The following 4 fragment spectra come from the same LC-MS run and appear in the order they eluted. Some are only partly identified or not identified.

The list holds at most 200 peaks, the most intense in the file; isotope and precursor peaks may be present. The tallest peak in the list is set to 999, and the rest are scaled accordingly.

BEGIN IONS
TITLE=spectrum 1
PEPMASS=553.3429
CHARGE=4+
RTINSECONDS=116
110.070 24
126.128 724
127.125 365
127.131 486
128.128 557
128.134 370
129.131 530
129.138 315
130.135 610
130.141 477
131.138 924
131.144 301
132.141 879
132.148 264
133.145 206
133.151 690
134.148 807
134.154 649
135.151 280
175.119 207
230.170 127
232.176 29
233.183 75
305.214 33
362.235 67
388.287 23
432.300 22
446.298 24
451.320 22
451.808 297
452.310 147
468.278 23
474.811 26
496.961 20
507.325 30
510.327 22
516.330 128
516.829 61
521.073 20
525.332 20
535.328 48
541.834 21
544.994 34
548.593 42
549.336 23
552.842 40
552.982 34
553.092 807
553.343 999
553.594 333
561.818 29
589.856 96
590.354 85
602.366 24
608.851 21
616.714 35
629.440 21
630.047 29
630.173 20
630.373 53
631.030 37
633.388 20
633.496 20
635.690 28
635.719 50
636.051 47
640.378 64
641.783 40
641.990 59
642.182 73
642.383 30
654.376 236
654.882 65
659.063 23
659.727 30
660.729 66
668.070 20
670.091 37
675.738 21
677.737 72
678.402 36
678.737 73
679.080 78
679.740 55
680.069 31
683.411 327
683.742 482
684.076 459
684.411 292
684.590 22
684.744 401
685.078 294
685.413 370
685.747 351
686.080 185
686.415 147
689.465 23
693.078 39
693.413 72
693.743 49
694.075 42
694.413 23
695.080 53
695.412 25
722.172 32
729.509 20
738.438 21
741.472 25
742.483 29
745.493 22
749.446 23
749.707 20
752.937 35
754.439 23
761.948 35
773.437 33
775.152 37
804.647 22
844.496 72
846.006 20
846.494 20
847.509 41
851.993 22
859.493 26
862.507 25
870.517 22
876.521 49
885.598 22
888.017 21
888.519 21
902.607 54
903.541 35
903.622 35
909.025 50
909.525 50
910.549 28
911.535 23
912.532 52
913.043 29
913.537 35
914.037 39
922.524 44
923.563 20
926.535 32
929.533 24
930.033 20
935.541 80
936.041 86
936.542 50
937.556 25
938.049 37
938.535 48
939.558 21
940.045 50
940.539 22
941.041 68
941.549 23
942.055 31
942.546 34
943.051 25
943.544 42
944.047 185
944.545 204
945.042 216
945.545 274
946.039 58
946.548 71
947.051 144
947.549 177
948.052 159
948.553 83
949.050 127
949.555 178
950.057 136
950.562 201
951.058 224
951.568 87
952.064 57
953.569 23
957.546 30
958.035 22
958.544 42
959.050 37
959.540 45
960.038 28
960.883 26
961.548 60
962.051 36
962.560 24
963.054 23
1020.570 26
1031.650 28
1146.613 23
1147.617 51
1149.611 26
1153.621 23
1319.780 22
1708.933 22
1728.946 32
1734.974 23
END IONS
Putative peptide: (tmtpro)-GPK(tmtpro)GTEEPVK(tmtpro)VR via the M+1 peak, 0.99
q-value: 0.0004; Residues whose order the peaks leave open: P2-K3, P8-V11
Peak annotations: 553.343 p^4+ iso1 | 131.138 tag reporter | 132.141 tag reporter | 134.148 tag reporter | 553.092 p^4+ | 126.128 tag reporter | 133.151 tag reporter | 134.154 tag reporter | 130.135 tag reporter | 128.128 tag reporter | 129.131 tag reporter | 127.131 tag reporter | 130.141 tag reporter | 128.134 tag reporter | 127.125 tag reporter | 553.594 p^4+ iso2 | 129.138 tag reporter | 131.144 tag reporter | 451.808 y5^2+ | 135.151 tag reporter | 132.148 tag reporter | 654.376 b7^2+ | 175.119 y1 | 133.145 tag reporter | 452.310 y5^2+ iso1 | 516.330 y6^2+ | 589.856 b6^2+ | 590.354 b6^2+ iso1 | 362.235 b1 | 654.882 b7^2+ iso1 | 516.829 y6^2+ iso1 | 902.607 y5 | 548.593 p-18^4+ | 616.714 y11^3+ | 305.214 cleaved tag | 507.325 y6-18^2+ | 1031.650 y6 | 474.811 b4^2+ | 446.298 b3^2+ | 689.465 y3-17 | 525.332 b5^2+

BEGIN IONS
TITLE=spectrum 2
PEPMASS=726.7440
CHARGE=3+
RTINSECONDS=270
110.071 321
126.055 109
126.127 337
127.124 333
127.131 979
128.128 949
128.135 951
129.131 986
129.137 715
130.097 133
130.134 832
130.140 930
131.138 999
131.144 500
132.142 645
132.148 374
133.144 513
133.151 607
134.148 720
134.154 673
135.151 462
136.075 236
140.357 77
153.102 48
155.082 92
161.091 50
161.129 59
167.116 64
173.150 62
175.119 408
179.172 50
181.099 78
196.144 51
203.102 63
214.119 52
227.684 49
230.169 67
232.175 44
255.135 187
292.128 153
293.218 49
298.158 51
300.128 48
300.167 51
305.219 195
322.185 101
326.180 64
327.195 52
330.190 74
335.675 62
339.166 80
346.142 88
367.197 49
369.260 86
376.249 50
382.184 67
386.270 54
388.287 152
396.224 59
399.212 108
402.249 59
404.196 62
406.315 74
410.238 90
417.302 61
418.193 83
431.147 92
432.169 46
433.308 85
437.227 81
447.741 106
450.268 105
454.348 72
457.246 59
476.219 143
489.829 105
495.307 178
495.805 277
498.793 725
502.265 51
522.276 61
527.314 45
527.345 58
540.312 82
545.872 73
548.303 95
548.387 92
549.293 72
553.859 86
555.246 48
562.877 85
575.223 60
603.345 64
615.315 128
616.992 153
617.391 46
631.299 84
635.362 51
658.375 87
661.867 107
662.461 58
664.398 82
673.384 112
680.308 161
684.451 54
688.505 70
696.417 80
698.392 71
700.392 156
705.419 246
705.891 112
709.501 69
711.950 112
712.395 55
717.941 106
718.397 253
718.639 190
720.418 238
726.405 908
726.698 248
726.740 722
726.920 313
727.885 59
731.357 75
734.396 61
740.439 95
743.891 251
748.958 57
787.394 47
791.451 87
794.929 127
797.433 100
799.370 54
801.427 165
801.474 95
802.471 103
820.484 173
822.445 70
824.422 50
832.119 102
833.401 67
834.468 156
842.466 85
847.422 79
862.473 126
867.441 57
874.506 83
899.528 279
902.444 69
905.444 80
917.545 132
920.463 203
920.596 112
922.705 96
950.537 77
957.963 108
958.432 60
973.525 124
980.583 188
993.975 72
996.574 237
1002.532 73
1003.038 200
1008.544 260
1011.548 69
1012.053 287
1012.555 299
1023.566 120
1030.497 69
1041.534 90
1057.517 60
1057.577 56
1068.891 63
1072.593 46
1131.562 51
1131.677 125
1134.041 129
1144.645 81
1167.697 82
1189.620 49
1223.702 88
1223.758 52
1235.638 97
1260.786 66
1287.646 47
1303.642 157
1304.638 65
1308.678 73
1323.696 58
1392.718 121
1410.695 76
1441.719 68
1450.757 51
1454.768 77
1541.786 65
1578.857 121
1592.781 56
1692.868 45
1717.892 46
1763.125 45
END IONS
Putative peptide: no reliable match

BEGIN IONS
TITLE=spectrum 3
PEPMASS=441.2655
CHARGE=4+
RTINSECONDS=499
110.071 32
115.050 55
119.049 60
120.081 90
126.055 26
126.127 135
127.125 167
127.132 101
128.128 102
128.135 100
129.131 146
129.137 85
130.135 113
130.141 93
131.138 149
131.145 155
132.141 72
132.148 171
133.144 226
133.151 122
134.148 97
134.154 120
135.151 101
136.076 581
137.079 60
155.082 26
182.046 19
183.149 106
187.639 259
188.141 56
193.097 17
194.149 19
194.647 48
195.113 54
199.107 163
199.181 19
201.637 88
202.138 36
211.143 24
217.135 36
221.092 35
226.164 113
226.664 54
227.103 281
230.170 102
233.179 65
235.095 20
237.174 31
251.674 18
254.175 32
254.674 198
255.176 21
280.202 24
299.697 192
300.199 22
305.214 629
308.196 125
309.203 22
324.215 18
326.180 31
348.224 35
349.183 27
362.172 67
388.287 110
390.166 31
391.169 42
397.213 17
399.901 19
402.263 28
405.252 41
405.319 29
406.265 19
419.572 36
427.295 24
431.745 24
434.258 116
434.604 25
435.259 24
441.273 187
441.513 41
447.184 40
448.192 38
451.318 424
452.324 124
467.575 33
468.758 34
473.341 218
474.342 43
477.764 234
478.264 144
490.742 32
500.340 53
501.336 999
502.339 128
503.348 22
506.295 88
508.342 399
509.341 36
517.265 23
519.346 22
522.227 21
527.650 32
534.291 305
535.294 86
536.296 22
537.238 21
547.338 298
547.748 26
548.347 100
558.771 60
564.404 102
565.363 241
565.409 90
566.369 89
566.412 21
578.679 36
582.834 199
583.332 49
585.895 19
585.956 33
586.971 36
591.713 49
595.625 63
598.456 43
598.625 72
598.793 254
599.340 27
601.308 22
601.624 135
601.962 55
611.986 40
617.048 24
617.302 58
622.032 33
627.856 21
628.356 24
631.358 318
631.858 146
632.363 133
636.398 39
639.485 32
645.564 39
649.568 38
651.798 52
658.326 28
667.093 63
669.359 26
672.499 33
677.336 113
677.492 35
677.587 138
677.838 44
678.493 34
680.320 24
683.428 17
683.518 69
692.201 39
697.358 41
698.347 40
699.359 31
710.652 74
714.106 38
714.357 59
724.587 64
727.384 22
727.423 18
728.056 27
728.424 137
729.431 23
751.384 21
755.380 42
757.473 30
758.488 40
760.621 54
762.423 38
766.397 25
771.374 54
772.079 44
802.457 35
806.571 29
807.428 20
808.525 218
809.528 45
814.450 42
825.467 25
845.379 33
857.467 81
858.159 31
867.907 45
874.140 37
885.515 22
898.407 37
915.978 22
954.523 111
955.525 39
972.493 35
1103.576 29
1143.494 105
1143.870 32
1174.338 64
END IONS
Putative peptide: (tmtpro)-PVPPLPEYGGK(tmtpro), 0.99
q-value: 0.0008; Residues whose order the peaks leave open: P4-L5
Peak annotations: 501.336 b2 | 305.214 cleaved tag | 136.076 immonium Y | 451.318 y1 | 508.342 y2 | 631.358 y9^2+ | 534.291 internal PPLPE | 227.103 internal PE | 565.363 y3 | 477.764 y6^2+ | 133.144 tag reporter | 808.525 b5 | 473.341 a2 | 582.834 y8^2+ | 254.674 y2^2+ | 132.148 tag reporter | 127.125 tag reporter | 199.107 internal PE-28 | 131.145 tag reporter | 131.138 tag reporter | 129.131 tag reporter | 631.858 y9^2+ iso1 | 478.264 y6^2+ iso1 | 728.424 y4 | 126.127 tag reporter | 632.363 y9^2+ iso2 | 502.339 b2 iso1 | 308.196 internal PPL | 452.324 y1 iso1 | 133.151 tag reporter | 134.154 tag reporter | 226.164 y1^2+ | 130.135 tag reporter | 954.523 y6 | 183.149 internal PL-28 | 128.128 tag reporter | 135.151 tag reporter | 127.132 tag reporter | 128.135 tag reporter | 134.148 tag reporter | 130.141 tag reporter | 566.369 y3 iso1 | 535.294 internal PPLPE iso1 | 129.137 tag reporter | 857.467 y5 | 132.141 tag reporter | 137.079 immonium Y iso1 | 115.050 internal GG | 226.664 y1^2+ iso1 | 195.113 internal PP | 583.332 y8^2+ iso1 | 809.528 b5 iso1 | 474.342 a2 iso1 | 697.358 internal PPLPEY | 405.252 internal PPLP | 447.184 internal PEYG | 955.525 y6 iso1 | 509.341 y2 iso1 | 221.092 internal YG | 468.758 y6-18^2+ | 390.166 internal PEY | 402.263 b1 | 211.143 internal PL | 729.431 y4 iso1 | 536.296 internal PPLPE iso2 | 309.203 internal PPL iso1 | 255.176 y2^2+ iso1 | 193.097 internal YG-28

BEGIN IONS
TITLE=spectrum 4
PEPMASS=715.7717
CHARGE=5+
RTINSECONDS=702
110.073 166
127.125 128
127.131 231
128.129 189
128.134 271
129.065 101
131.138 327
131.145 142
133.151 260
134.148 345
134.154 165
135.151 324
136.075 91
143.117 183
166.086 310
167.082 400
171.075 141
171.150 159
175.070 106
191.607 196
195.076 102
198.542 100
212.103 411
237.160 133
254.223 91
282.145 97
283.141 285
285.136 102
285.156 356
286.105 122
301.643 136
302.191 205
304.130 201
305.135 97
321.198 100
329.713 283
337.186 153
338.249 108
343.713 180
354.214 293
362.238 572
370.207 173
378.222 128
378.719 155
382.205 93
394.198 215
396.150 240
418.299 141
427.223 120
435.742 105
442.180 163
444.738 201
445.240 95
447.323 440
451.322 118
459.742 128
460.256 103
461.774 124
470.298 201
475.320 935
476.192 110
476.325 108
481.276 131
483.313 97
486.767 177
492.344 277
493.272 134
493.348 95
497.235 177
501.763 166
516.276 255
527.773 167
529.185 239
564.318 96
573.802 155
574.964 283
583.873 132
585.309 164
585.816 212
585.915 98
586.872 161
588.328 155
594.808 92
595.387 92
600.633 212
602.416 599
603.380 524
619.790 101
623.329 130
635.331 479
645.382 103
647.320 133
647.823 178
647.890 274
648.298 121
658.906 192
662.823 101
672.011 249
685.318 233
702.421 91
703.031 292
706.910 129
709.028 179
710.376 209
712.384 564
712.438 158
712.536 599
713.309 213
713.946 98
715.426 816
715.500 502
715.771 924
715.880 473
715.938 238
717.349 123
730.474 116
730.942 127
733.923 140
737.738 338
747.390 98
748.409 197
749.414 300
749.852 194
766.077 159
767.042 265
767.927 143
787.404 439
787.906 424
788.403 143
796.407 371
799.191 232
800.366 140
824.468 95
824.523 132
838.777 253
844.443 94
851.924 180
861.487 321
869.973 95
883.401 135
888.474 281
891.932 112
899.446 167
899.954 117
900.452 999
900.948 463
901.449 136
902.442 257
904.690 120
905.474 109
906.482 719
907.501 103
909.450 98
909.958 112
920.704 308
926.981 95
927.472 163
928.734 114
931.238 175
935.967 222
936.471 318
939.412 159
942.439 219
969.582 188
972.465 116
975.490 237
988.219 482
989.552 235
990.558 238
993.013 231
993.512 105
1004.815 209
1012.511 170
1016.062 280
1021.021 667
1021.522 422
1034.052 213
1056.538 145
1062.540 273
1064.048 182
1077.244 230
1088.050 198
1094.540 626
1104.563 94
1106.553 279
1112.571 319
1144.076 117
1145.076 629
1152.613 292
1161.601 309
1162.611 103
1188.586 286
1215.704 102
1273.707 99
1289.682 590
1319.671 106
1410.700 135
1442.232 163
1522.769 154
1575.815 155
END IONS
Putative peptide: (tmtpro)-GIQTSDPNAVVM(ox)GLAPEHFHYQILNQAFR via the M+1 peak, 0.95
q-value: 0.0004; Residues whose order the peaks leave open: T4-D6, P7-V10, G13-L14, H18-F19, N25-R29
Peak annotations: 900.452 y14^2+ | 475.320 b2 | 906.482 b6 | 1021.021 y17^2+ | 1094.540 y18^2+ | 1289.682 y10 | 362.238 b1 | 603.380 b3 | 635.331 y5 | 900.948 y14^2+ iso1 | 447.323 a2 | 787.404 y12^2+ | 787.906 y12^2+ iso1 | 1021.522 y17^2+ iso1 | 285.156 internal NAV | 134.148 tag reporter | 131.138 tag reporter | 135.151 tag reporter | 861.487 y7 | 936.471 y15^2+ iso1 | 749.414 y6 iso1 | 1152.613 y9 | 283.141 internal PNA | 888.474 b6-18 | 1062.540 y18-64^2+ | 128.134 tag reporter | 133.151 tag reporter | 990.558 y8 iso1 | 989.552 y8 | 127.131 tag reporter | 935.967 y15^2+ | 600.633 y14^3+ | 304.130 internal VM(ox)G | 748.409 y6 | 128.129 tag reporter | 851.924 y13^2+ | 486.767 y8-17^2+ | 1012.511 y17-17^2+ | 110.073 immonium H | 134.154 tag reporter | 788.403 y12^2+ iso2 | 131.145 tag reporter | 901.449 y14^2+ iso2 | 481.276 internal PNAVV | 127.125 tag reporter | 1144.076 y19^2+ | 891.932 y14-17^2+ | 476.325 b2 iso1 | 305.135 internal VM(ox)G iso1 | 382.205 internal PNAV | 136.075 immonium Y

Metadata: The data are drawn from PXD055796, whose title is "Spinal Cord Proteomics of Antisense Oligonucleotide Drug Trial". Organism of origin: Homo sapiens. Experimental condition: run type: fraction series; material: spinal cord tissue; extract: high-pH reversed-phase peptide fraction; fraction: 06. The sample was digested using trypsin. Tandem mass spectra were obtained on Orbitrap Astral by means of HCD fragmentation.